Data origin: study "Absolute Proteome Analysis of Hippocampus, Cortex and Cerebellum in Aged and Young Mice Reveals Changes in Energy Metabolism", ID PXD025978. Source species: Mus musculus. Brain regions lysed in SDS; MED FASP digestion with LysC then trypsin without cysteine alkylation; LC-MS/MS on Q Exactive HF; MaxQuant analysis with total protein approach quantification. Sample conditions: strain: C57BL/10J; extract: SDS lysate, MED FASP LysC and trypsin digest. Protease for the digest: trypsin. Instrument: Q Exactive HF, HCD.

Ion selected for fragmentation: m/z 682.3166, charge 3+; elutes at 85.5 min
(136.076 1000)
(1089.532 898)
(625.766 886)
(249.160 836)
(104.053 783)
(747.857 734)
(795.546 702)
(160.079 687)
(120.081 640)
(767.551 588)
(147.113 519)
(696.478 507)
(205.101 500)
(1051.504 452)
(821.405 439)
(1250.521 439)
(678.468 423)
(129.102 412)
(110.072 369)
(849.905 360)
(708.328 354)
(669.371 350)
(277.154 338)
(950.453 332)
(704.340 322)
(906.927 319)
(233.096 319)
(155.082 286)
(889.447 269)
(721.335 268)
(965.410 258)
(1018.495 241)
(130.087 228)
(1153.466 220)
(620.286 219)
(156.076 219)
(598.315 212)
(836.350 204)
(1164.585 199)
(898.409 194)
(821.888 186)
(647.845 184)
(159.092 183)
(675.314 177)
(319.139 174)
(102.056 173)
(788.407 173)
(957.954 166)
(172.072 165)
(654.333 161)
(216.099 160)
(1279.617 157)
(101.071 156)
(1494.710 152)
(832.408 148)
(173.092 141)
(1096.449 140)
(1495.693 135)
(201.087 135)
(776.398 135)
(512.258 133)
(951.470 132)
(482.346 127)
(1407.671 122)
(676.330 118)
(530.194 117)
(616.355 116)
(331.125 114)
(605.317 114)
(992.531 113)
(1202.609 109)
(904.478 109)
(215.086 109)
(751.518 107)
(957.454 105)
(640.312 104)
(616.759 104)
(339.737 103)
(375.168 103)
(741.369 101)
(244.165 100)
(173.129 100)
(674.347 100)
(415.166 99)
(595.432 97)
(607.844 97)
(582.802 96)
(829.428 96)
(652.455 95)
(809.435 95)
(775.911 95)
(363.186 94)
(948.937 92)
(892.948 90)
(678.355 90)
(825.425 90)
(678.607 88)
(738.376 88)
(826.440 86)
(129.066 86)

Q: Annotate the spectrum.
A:
y1 147.11
y5 605.32
y6 708.33
y7 821.41
y8 950.45
y9 1051.50
y10 1164.59
y10²⁺ 582.80
y11 1279.62
y11²⁺ 640.31
y13 1407.67
y13²⁺ 704.34
y14 1494.71
y14²⁺ 747.86
y16²⁺ 849.91
y17²⁺ 906.93
y18²⁺ 957.45
b2 233.10
b17²⁺ 898.41
y1-H2O 129.10
y1-NH3 130.09
y18-NH3²⁺ 948.94
b2-H2O 215.09
a2 205.10
a3 319.14
SGA internal 216.10
SGAD internal 331.13
imm. Q 101.07
imm. E 102.06
imm. M 104.05
imm. F 120.08
y18²⁺ iso1 957.95

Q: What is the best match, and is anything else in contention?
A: MTNGFSGADLTEICQRACK, 0.99

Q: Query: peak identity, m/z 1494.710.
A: Ion: y14. m/z: 1494.710. Corresponds to the last 14 residues (SGADLTEICQRACK), charge 1+.

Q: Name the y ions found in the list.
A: y1, y5, y6, y7, y8, y9, y10, y11, y13, y14, y16, y17 and y18.

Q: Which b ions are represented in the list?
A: b2 and b17.